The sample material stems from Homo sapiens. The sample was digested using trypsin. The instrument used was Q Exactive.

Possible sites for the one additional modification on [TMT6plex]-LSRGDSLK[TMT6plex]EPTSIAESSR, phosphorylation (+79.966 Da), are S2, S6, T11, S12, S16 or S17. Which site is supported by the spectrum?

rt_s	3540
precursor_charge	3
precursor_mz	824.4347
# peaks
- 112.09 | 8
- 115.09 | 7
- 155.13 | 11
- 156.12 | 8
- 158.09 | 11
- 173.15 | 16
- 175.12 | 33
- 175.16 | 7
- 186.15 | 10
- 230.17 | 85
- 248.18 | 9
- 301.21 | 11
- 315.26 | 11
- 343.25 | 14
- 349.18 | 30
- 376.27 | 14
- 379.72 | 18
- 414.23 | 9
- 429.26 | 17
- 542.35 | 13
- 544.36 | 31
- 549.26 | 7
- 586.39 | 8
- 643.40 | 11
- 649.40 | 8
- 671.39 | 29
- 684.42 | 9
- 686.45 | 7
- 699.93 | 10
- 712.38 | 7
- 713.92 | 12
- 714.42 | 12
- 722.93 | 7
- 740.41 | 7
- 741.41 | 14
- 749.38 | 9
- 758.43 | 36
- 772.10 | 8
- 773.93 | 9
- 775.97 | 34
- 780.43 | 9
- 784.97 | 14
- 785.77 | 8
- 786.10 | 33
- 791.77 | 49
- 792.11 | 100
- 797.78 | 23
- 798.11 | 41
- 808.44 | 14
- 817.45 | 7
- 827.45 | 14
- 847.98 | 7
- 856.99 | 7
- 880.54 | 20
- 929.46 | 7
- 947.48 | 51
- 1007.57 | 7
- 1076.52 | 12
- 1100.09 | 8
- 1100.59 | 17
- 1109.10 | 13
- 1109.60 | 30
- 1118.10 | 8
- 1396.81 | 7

Localization to S6 is in line with b(5)++ at 379.72, b(4) at 643.40 and b(5) at 758.43; localization to S2 is not. The site that agrees with y(12)++ at 773.93, y(9) at 947.48 and y(10) at 1076.52 is S6 and not T11. The ions y(12)++ at 773.93, y(9) at 947.48 and y(10) at 1076.52 fit S6 and not S12. Assigned site S6: [TMT6plex]-LSRGDS[Phospho]LK[TMT6plex]EPTSIAESSR.

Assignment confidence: secure
Interpreted peaks: 112.09 = R-NH3 immonium, 158.09 = y(1)-NH3, 175.12 = y(1), 230.17 = cleaved tag, 315.26 = a(1), 343.25 = b(1), 349.18 = y(3), 379.72 = b(5)++, 414.23 = b(6)-H3PO4++, 549.26 = y(5), 586.39 = b(3), 643.40 = b(4), 649.40 = b(8)-H3PO4++, 713.92 = b(9)-H3PO4++, 714.42 = b(9)-H3PO4++ isotope, 741.41 = b(5)-NH3, 749.38 = y(7), 758.43 = b(5), 773.93 = y(12)++, 791.77 = precursor-H3PO4+++, 792.11 = precursor-H3PO4+++ isotope, 808.44 = y(13)-H3PO4++, 827.45 = b(6)-H3PO4, 929.46 = y(9)-H2O, 947.48 = y(9), 1076.52 = y(10)